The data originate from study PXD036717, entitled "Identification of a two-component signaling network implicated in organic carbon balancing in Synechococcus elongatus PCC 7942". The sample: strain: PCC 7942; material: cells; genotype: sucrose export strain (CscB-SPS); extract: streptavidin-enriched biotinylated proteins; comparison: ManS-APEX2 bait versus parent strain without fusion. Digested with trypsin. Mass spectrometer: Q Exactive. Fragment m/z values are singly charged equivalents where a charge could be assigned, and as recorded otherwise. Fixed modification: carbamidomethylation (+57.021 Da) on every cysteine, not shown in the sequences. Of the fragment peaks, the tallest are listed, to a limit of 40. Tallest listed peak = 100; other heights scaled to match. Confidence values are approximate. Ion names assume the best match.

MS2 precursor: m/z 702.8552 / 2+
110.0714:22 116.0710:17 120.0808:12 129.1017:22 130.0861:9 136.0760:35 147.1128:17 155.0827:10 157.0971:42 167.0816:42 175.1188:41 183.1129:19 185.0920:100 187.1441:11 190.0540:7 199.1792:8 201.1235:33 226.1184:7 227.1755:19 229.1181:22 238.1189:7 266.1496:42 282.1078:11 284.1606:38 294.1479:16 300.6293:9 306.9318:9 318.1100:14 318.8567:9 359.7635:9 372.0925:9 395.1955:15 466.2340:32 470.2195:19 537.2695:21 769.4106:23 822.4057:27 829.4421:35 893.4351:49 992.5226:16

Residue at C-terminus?
Lysine [K].

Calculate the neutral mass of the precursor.
1403.696 Da, calculated as (m/z − 1.00728) × 2.

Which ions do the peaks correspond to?
129.1017 is y1-H2O, 130.0861 is y1-NH3, 147.1128 is y1, 201.1235 is a2, 229.1181 is b2, 266.1496 is int PSV-H2O, 284.1606 is int PSV, 294.1479 is y2, 395.1955 is b4-H2O, 466.2340 is y4, 537.2695 is y5, 822.4057 is y8, 829.4421 is y9-CH4SO, 893.4351 is y9

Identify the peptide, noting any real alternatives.
- LDPSVADAVATAM[+15.9949]K (99%)

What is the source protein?
Glutamate-ammonia ligase, glutamine synthetase type III (Synpcc7942_0169, Q31RW8), residues 64 to 77 (not unique: other genes encoding it, 1).

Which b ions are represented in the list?
b2.

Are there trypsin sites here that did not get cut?
Zero.